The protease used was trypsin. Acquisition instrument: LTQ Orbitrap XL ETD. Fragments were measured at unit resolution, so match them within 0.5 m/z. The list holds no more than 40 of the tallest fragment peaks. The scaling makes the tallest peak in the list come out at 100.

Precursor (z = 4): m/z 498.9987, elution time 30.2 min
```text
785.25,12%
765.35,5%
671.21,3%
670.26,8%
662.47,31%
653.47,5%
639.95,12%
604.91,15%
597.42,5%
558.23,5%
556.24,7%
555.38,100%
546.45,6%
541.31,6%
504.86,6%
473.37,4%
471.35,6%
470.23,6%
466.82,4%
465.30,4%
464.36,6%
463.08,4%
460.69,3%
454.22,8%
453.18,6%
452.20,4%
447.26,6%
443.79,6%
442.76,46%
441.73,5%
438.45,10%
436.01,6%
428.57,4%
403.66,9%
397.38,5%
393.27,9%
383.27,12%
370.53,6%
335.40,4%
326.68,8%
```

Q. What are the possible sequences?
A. ARPESEDVTDQPAATHIR (prob. 99%)

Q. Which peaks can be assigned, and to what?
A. 383.27 = y7^2; 393.27 = b7^2; 403.66 = y11^3; 442.76 = b8^2; 454.22 = b4; 504.86 = y9^2; 541.31 = b5; 555.38 = y10^2; 597.42 = y5; 604.91 = y11^2; 662.47 = y12^2; 670.26 = b6; 671.21 = b6 M+1; 765.35 = y7; 785.25 = b7

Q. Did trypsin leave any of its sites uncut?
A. No, none.

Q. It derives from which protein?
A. Retrotransposon hot spot (RHS) protein (TCDM_09246, V5B5X2), residues 29 to 46 (not unique: other genes encoding it, 1).